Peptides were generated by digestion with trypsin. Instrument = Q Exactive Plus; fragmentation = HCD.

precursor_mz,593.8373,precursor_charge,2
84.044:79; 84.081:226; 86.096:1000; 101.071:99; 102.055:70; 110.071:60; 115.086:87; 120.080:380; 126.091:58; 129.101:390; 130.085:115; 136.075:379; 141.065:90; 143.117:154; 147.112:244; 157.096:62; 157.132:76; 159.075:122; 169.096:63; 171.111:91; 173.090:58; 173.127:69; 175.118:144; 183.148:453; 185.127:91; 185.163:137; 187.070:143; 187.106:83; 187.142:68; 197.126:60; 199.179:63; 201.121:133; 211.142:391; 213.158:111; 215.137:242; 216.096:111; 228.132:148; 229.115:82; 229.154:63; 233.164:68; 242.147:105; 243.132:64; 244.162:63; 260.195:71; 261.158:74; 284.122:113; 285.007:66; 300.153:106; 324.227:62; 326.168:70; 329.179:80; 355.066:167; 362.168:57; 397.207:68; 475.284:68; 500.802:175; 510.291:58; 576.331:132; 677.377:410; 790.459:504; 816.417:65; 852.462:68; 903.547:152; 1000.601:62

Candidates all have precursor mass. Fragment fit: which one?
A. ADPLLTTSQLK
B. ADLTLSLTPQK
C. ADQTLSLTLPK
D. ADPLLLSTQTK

A, namely ADPLLTTSQLK.

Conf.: near certain
Ion assignments:
immonium Q-17 84.044
immonium K-17 84.081
immonium L/I 86.096
immonium Q 101.071
y1-18 129.101
y1-17 130.085
y1 147.112
a2 159.075
b2 187.070
y2 260.195
b3 284.122
internal-PLL 324.227
internal-DPL 326.168
internal-SQL 329.179
b4 397.207
y4 475.284
y9(2+) 500.802
b5 510.291
y5 576.331
y6 677.377
y7 790.459
y8 903.547
y9 1000.601